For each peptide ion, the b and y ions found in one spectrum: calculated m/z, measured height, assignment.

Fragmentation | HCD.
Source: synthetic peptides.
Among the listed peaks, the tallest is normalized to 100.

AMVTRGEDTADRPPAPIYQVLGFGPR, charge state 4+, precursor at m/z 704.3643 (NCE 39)
165.100|4 y3++, 175.119|50 y1+, 203.085|8 b2+, 272.172|13 y2+, 302.153|4 b3+,
329.193|17 y3+, 373.187|4 b7++, 476.262|19 y4+, 533.283|100 y5+, 559.302|4 b5+,
646.367|92 y6+, 652.307|10 b12++, 745.436|38 y7+, 784.878|62 b15++, 833.404|11 b16++,
860.393|20 b8+, 871.458|11 y24+++, 873.494|20 y8+, 889.946|50 b17++, 971.478|22 b18++,
1035.507|18 b19++

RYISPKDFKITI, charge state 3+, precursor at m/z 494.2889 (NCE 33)
132.102|43 y1+, 233.150|61 y2+, 320.172|10 b2+, 373.221|2 b6++, 430.735|27 b7++,
433.256|31 b3+, 474.329|5 y4+, 481.289|7 y8++, 504.269|39 b8++, 520.288|100 b4+,
568.317|73 b9++, 617.341|4 b5+, 621.397|6 y5+, 624.859|38 b10++, 675.382|9 b11++,
736.424|12 y6+, 745.436|16 b6+, 860.462|27 b7+, 864.519|6 y7+, 961.572|4 y8+,
1007.531|14 b8+, 1135.626|3 b9+

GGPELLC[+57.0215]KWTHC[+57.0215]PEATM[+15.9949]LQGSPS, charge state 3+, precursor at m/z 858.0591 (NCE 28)
203.103|100 y2+, 212.103|2 b3+, 290.135|5 y3+, 341.146|5 b4+, 347.156|1 y4+,
454.230|7 b5+, 475.215|1 y5+, 567.314|5 b6+, 640.316|1 b11++, 720.332|2 b12++,
727.344|3 b7+, 735.334|1 y7+, 833.379|2 b14++, 855.439|1 b8+, 859.369|1 y15++,
868.898|4 b15++, 919.422|5 b16++, 992.939|10 b17++, 1041.519|3 b9+, 1049.481|4 b18++,
1113.511|3 b19++, 1116.516|1 y19++, 1133.514|1 y11+, 1142.021|1 b20++, 1142.566|4 b10+,
1185.537|4 b21++, 1279.625|2 b11+, 1439.656|3 b12+, 1531.652|1 y14+, 1665.751|1 b14+,
1736.788|1 b15+

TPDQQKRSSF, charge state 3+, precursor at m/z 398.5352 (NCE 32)
166.086|15 y1+, 199.108|3 b2+, 253.118|4 y2+, 312.677|1 y5++, 314.135|1 b3+,
340.150|1 y3+, 376.706|2 y6++, 440.735|14 y7++, 496.251|18 y4+, 498.249|71 y8++,
514.760|1 b9++, 546.775|100 y9++, 624.346|20 y5+, 698.347|1 b6+, 752.405|24 y6+,
880.464|19 y7+, 995.490|22 y8+

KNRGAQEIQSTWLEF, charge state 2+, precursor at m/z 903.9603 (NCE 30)
166.086|20 y1+, 295.129|13 y2+, 399.246|6 b3+, 408.213|9 y3+, 449.249|8 b8++,
513.278|19 b9++, 527.305|6 b5+, 556.794|11 b10++, 594.292|6 y4+, 607.318|49 b11++,
655.363|22 b6+, 700.357|100 b12++, 756.900|75 b13++, 784.406|51 b7+, 821.421|94 b14++,
897.490|60 b8+, 1025.549|54 b9+, 1112.581|18 b10+, 1213.628|41 b11+, 1399.708|17 b12+

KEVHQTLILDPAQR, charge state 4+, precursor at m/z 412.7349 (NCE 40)
175.119|53 y1+, 236.137|45 y4++, 247.640|4 b4++, 258.145|3 b2+, 303.178|33 y2+,
311.669|10 b5++, 357.213|3 b3+, 362.193|32 b6++, 374.215|77 y3+, 418.735|22 b7++,
449.254|2 b12+++, 471.267|100 y4+, 475.277|5 b8++, 494.272|13 b4+, 586.294|4 y5+,
622.331|5 b5+, 723.378|13 b6+, 836.462|22 b7+, 949.547|5 b8+

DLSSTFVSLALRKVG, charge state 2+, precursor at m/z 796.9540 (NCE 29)
175.108|3 y2+, 229.118|32 b2+, 303.203|10 y3+, 316.150|18 b3+, 403.182|5 b4+,
459.304|17 y4+, 471.808|2 y9++, 504.230|7 b5+, 545.343|10 y10++, 572.388|17 y5+,
595.866|15 y11++, 639.382|24 y12++, 643.425|36 y6+, 645.856|5 b12++, 651.298|12 b6+,
682.898|57 y13++, 709.904|4 b13++, 739.440|27 y14++, 756.509|22 y7+, 759.438|77 b14++,
837.399|3 b8+, 843.541|100 y8+, 942.609|60 y9+, 1021.520|3 b10+, 1089.678|42 y10+,
1190.726|21 y11+, 1277.758|10 y12+, 1290.705|6 b12+, 1364.790|9 y13+, 1418.800|2 b13+

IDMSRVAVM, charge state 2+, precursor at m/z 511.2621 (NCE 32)
150.058|46 y1+, 229.118|28 b2+, 249.127|17 y2+, 302.150|2 b5++, 351.684|4 b6++,
387.202|6 b7++, 575.333|4 y5+, 603.292|10 b5+, 662.365|29 y6+, 702.360|10 b6+,
773.397|60 b7+, 793.406|88 y7+, 872.466|32 b8+, 908.433|100 y8+

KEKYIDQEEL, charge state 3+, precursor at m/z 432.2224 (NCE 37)
132.102|100 y1+, 258.145|17 b2+, 386.240|10 b3+, 389.211|12 b6++, 453.240|6 b7++,
549.303|12 b4+, 662.387|14 b5+, 777.414|16 b6+, 905.473|8 b7+